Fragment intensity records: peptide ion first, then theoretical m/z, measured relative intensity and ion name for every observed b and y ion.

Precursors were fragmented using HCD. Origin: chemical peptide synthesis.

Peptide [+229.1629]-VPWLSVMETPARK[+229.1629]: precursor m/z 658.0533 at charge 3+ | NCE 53
302.2106   20 [y3²⁺]
329.2386   999 [b1]
350.7370   40 [y4²⁺]
376.2757   619 [y1]
401.2608   40 [y5²⁺]
426.2914   80 [b2]
532.3768   30 [y2]
612.3707   240 [b3]
700.4667   80 [y4]
725.4548   60 [b4]
801.5144   60 [y5]
812.4868   60 [b5]
930.5570   30 [y6]
1061.5975   50 [y7]
1247.6979   30 [y9]

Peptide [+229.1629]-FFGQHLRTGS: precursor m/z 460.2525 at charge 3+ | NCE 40
106.0499   110 [y1]
163.0713   30 [y2]
264.1190   40 [y3]
335.6852   200 [y6²⁺]
377.2386   999 [b1]
420.2201   320 [y4]
423.7266   90 [b5²⁺]
524.3070   500 [b2]
533.3042   879 [y5]
581.3285   539 [b3]
670.3631   360 [y6]
709.3871   380 [b4]
846.4460   30 [b5]
855.4431   70 [y8]
1002.5115   40 [y9]

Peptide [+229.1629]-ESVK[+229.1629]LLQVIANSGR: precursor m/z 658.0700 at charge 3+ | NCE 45
175.1190   460 [y1]
232.1404   140 [y2]
319.1725   150 [y3]
359.2128   450 [b1]
433.2154   140 [y4]
446.2448   500 [b2]
451.7892   819 [b4²⁺]
504.2525   320 [y5]
508.3312   709 [b5²⁺]
545.3132   290 [b3]
564.8733   609 [b6²⁺]
617.3365   320 [y6]
628.9026   999 [b7²⁺]
678.4368   250 [b8²⁺]
714.4484   40 [y11²⁺]
716.4050   280 [y7]
734.9788   50 [b9²⁺]
763.9826   20 [y12²⁺]
807.4987   60 [y13²⁺]
844.4636   290 [y8]
902.5712   70 [b4]
957.5476   290 [y9]
1015.6552   50 [b5]
1070.6317   220 [y10]
1128.7393   40 [b6]
1256.7979   30 [b7]
1427.8895   20 [y11]

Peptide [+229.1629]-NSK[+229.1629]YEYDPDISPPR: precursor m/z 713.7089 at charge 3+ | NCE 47
175.1190   761 [y1]
272.1717   238 [y2]
344.2131   412 [b1]
369.2245   714 [y3]
394.7552   174 [b3²⁺]
431.2452   206 [b2]
456.2565   270 [y4]
476.2868   111 [b4²⁺]
540.8081   317 [b5²⁺]
569.3406   999 [y5]
622.3398   63 [b6²⁺]
679.8533   412 [b7²⁺]
684.3675   63 [y6]
781.4203   698 [y7]
785.8931   111 [b9²⁺]
788.5031   32 [b3]
951.5664   16 [b4]

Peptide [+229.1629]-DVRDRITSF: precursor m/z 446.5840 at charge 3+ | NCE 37
166.0863   190 [y1]
253.1183   80 [y2]
300.6870   30 [b3²⁺]
345.1971   999 [b1]
358.2004   60 [b4²⁺]
436.2510   20 [b5²⁺]
444.2656   20 [b2]
447.7432   10 [y7²⁺]
497.2774   519 [y8²⁺]
543.3169   10 [b7²⁺]
623.3511   70 [y5]
738.3781   30 [y6]

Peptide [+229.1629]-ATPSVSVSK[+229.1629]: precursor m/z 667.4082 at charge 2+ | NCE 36
301.2073   500 [b1]
376.2757   360 [y1]
402.2550   849 [b2]
463.3078   320 [y2]
562.3762   130 [y3]
586.3398   130 [b4]
649.4082   390 [y4]
685.4082   70 [b5]
748.4766   140 [y5]
772.4402   120 [b6]
835.5087   40 [y6]
871.5087   50 [b7]
932.5614   999 [y7]
1033.6091   270 [y8]

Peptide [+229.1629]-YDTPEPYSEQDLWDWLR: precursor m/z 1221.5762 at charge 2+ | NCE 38
175.1190   250 [y1]
288.2030   40 [y2]
393.2336   190 [b1]
474.2823   659 [y3]
508.2605   999 [b2]
566.2827   20 [y8²⁺]
589.3093   50 [y4]
609.3082   250 [b3]
706.3609   10 [b4]
775.3886   30 [y5]
835.4035   240 [b5]
888.4727   290 [y6]
932.4563   10 [b6]
1003.4996   30 [y7]
1095.5197   40 [b7]
1131.5582   40 [y8]
1182.5516   20 [b8]
1260.6007   10 [y9]
1311.5942   10 [b9]
1347.6328   20 [y10]
1554.6798   10 [b11]
1607.7489   50 [y12]
1833.8442   20 [y14]

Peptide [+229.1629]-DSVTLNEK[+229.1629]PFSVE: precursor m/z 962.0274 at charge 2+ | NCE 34
148.0604   19 [y1]
247.1288   19 [y2]
345.1971   603 [b1]
432.2292   434 [b2]
531.2976   358 [b3]
578.2820   189 [y5]
632.3453   396 [b4]
673.3900   999 [b8²⁺]
721.9164   94 [b9²⁺]
745.4293   226 [b5]
795.4506   339 [b10²⁺]
838.9666   490 [b11²⁺]
859.4723   207 [b6]
888.5009   226 [b12²⁺]
935.5400   226 [y6]
988.5148   283 [b7]
1064.5825   57 [y7]
1178.6255   132 [y8]
1291.7096   57 [y9]
1345.7727   75 [b8]
1392.7572   94 [y10]
1491.8257   19 [y11]
1578.8577   38 [y12]

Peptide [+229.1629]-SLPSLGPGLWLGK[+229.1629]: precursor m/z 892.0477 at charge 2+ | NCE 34
317.2022   430 [b1]
376.2757   120 [y1]
430.2863   999 [b2]
433.2972   400 [y2]
500.3131   20 [y7²⁺]
527.3391   30 [b3]
528.8238   20 [y8²⁺]
546.3813   220 [y3]
585.3658   20 [y9²⁺]
614.3711   160 [b4]
677.4082   150 [y11²⁺]
727.4551   240 [b5]
732.4606   230 [y4]
733.9503   70 [y12²⁺]
784.4766   180 [b6]
845.5446   30 [y5]
902.5661   30 [y6]
938.5508   40 [b8]
999.6189   180 [y7]
1051.6349   80 [b9]
1056.6404   250 [y8]
1169.7244   40 [y9]
1237.7142   30 [b10]
1256.7565   30 [y10]
1350.7983   20 [b11]
1353.8092   200 [y11]

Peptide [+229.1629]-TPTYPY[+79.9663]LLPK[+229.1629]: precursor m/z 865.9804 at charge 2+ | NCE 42
331.2179   430 [b1]
376.2757   170 [y1]
428.2707   10 [b2]
473.3285   999 [y2]
520.2932   40 [y6²⁺]
529.3184   150 [b3]
586.4125   90 [y3]
692.3817   120 [b4]
699.4966   30 [y4]
942.5263   10 [y5]
1032.4641   10 [b6]
1039.5791   40 [y6]

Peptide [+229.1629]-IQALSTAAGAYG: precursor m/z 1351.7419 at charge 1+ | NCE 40
239.1026   20 [y2]
343.2543   599 [b1]
471.3128   999 [b2]
542.3500   559 [b3]
655.4340   250 [b4]
742.4661   180 [b5]
843.5137   60 [b6]
914.5508   30 [b7]
1042.6094   20 [b9]

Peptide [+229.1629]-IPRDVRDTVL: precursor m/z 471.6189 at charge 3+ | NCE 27
132.1019   703 [y1]
231.1703   74 [y2]
298.7077   296 [b3²⁺]
343.2543   148 [b1]
356.2212   999 [b4²⁺]
535.8013   148 [y9²⁺]
541.3194   259 [b7²⁺]
641.3774   111 [b9²⁺]
702.4145   370 [y6]
817.4414   185 [y7]

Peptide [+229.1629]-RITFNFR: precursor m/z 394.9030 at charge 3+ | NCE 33
175.1190   533 [y1]
193.6393   400 [b1²⁺]
300.7052   133 [b3²⁺]
322.1874   266 [y2]
374.2394   200 [b4²⁺]
431.2608   999 [b5²⁺]
436.2303   733 [y3]
504.7950   266 [b6²⁺]
583.2987   400 [y4]
684.3464   200 [y5]
797.4304   67 [y6]
861.5144   67 [b5]

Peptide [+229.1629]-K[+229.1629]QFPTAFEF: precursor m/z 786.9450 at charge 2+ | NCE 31
166.0863   30 [y1]
295.1288   20 [y2]
442.1973   20 [y3]
480.3076   30 [b4²⁺]
530.8314   380 [b5²⁺]
566.3500   739 [b6²⁺]
587.4281   80 [b1]
639.8842   589 [b7²⁺]
704.4055   999 [b8²⁺]
711.3348   80 [y6]
715.4867   100 [b2]
858.4033   20 [y7]
862.5551   190 [b3]
1060.6555   60 [b5]
1131.6926   110 [b6]
1278.7611   50 [b7]
1407.8037   20 [b8]